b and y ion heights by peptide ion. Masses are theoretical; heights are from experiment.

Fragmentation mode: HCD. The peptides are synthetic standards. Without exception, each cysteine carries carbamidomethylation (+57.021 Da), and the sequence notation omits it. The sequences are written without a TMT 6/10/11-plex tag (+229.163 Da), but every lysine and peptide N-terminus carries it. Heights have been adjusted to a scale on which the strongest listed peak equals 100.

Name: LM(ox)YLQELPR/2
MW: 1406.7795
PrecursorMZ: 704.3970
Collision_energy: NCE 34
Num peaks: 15
175.119 57 y1
272.172 66 y2
343.254 88 b1
385.256 100 y3
490.290 16 b2
514.298 9 y4
642.357 15 y5
653.353 22 b3
755.441 15 y6
766.437 15 b4
894.496 11 b5
918.504 21 y7
1023.538 28 b6
1065.540 14 y8
1136.622 12 b7

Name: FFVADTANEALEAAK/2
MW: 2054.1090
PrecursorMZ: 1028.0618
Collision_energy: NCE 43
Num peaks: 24
376.276 43 y1
377.239 100 b1
447.313 30 y2
518.350 35 y3
524.307 87 b2
623.375 45 b3
647.393 15 y4
694.413 18 b4
760.477 8 y5
809.440 48 b5
831.514 7 y6
910.487 13 b6
960.556 3 y7
981.524 7 b7
1074.599 3 y8
1095.567 6 b8
1145.636 1 y9
1224.610 9 b9
1246.684 3 y10
1295.647 5 b10
1361.711 1 y11
1408.731 1 b11
1432.748 2 y12
1537.774 1 b12

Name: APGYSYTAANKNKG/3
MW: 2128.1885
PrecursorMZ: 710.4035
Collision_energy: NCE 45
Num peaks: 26
301.207 100 b1
398.260 4 b2
433.297 16 y2
452.803 3 y4(2+)
455.282 18 b3
509.824 5 y5(2+)
545.343 4 y6(2+)
547.340 19 y3
580.861 4 y7(2+)
618.345 16 b4
631.385 5 y8(2+)
705.377 16 b5
712.917 3 y9(2+)
756.433 3 y10(2+)
837.964 2 y11(2+)
866.475 2 y12(2+)
868.440 5 b6
904.598 4 y4
915.002 4 y13(2+)
969.488 4 b7
1018.641 6 y5
1040.525 3 b8
1089.678 5 y6
1160.715 5 y7
1225.605 3 b10
1261.763 3 y8

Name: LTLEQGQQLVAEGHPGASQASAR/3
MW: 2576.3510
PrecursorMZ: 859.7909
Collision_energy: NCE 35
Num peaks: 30
175.119 18 y1
246.156 2 y2
333.188 3 y3
343.254 11 b1
404.225 3 y4
422.717 5 y9(2+)
532.284 3 y5
557.386 22 b3
619.316 5 y6
619.797 3 y13(2+)
686.429 41 b4
690.353 4 y7
747.374 13 y8
814.487 27 b5
844.427 100 y9
871.509 18 b6
981.486 9 y10
999.567 25 b7
1038.508 22 y11
1127.626 23 b8
1167.550 13 y12
1238.587 30 y13
1240.710 11 b9
1337.656 14 y14
1339.778 8 b10
1410.815 4 b11
1450.740 7 y15
1539.858 4 b12
1578.798 3 y16
1596.879 4 b13

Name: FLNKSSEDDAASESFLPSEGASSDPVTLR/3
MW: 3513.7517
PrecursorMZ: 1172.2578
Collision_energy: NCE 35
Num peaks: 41
175.119 9 y1
288.203 2 y2
377.239 5 b1
389.251 2 y3
481.315 2 b4(2+)
490.323 3 b2
524.831 2 b5(2+)
568.347 6 b6(2+)
585.372 100 y5
604.366 3 b3
632.869 5 b7(2+)
658.328 3 y13(2+)
690.382 21 b8(2+)
700.399 2 y6
747.896 42 b9(2+)
783.414 18 b10(2+)
787.431 2 y7
818.933 21 b11(2+)
862.449 15 b12(2+)
874.463 4 y8
926.970 24 b13(2+)
945.500 2 y9
970.486 33 b14(2+)
1002.521 13 y10
1044.020 11 b15(2+)
1048.656 1 b5
1100.562 7 b16(2+)
1131.564 5 y11
1135.688 1 b6
1218.596 9 y12
1264.730 2 b7
1315.649 58 y13
1379.757 3 b8
1428.733 7 y14
1494.784 6 b9
1565.821 3 b10
1575.801 3 y15
1636.858 3 b11
1662.833 4 y16
1852.933 1 b13
1878.908 1 y18

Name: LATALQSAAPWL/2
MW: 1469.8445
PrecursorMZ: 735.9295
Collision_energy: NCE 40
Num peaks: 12
318.181 39 y2
343.254 23 b1
414.291 26 b2
415.234 35 y3
486.271 2 y4
515.339 37 b3
586.376 100 b4
699.460 65 b5
827.519 38 b6
914.551 34 b7
985.588 17 b8
1056.625 10 b9

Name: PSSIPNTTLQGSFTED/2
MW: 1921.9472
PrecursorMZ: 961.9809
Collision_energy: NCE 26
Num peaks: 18
263.087 5 y2
364.135 16 y3
414.255 2 b2
501.287 10 b3
511.203 8 y4
598.235 2 y5
614.371 100 b4
783.316 14 y7
825.467 8 b6
896.400 5 y8
926.514 12 b7
1027.562 19 b8
1140.646 31 b9
1268.705 30 b10
1309.591 16 y12
1325.726 7 b11
1412.758 9 b12
1559.827 4 b13

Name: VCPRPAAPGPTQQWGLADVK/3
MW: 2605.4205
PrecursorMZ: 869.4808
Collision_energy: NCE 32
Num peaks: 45
329.239 26 b1
371.715 6 b4(2+)
376.276 47 y1
455.760 4 b6(2+)
475.344 100 y2
489.269 15 b2
491.279 12 b7(2+)
509.300 3 y7(2+)
539.805 5 b8(2+)
568.316 8 b9(2+)
573.329 3 y8(2+)
590.371 37 y3
616.842 5 b10(2+)
637.359 1 y9(2+)
661.408 50 y4
667.366 12 b11(2+)
731.395 40 b12(2+)
736.409 5 y11(2+)
742.423 3 b4
764.920 1 y12(2+)
774.492 17 y5
795.425 98 b13(2+)
813.446 27 y13(2+)
831.514 77 y6
848.965 2 y14(2+)
888.464 41 b14(2+)
910.513 3 b6
916.975 36 b15(2+)
933.010 2 y16(2+)
973.517 23 b16(2+)
981.550 16 b7
1009.036 8 b17(2+)
1017.593 31 y7
1059.587 7 y18(2+)
1066.549 46 b18(2+)
1116.083 5 b19(2+)
1135.624 5 b9
1139.602 13 y19(2+)
1145.652 7 y8
1273.710 2 y9
1333.725 3 b11
1461.783 3 b12
1471.811 1 y11
1589.842 2 b13
1625.885 1 y13